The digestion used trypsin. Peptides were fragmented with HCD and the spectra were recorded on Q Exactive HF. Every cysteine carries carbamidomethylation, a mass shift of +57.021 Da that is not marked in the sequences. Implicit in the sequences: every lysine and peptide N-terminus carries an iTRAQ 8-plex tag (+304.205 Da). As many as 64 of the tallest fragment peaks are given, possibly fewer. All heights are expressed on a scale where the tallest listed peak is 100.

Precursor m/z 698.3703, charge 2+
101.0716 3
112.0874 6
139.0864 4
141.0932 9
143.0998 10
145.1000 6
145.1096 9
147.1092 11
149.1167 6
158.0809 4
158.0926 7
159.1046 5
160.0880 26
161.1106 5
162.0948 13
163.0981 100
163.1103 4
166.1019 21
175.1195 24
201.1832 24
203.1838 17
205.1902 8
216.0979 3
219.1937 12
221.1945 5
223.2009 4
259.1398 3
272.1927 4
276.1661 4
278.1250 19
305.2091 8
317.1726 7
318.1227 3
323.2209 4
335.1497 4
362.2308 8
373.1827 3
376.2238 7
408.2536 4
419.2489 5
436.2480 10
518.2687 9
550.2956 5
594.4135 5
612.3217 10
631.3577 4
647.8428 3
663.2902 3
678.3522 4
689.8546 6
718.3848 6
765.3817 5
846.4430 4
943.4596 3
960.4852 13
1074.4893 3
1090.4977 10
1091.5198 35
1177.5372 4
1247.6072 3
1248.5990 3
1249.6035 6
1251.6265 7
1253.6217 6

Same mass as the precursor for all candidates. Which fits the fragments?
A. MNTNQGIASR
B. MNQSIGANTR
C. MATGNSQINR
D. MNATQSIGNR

Answer: B (MNQSIGANTR). b and y ions matched to peaks: 7 for A, 11 for B, 3 for C and 5 for D.

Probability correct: 99%
Assigned peaks: 175.1195 y1; 960.4852 y9; 436.2480 b1; 518.2687 y5; 158.0926 y1-NH3; 689.8546 p-NH3++; 718.3848 y7; 112.0874 imm R-NH3; 765.3817 b4; 550.2956 b2; 276.1661 y2; 631.3577 y6; 846.4430 y8; 678.3522 b3; 408.2536 a1; 943.4596 y9-NH3; 259.1398 y2-NH3; 101.0716 imm Q; 373.1827 y3-NH3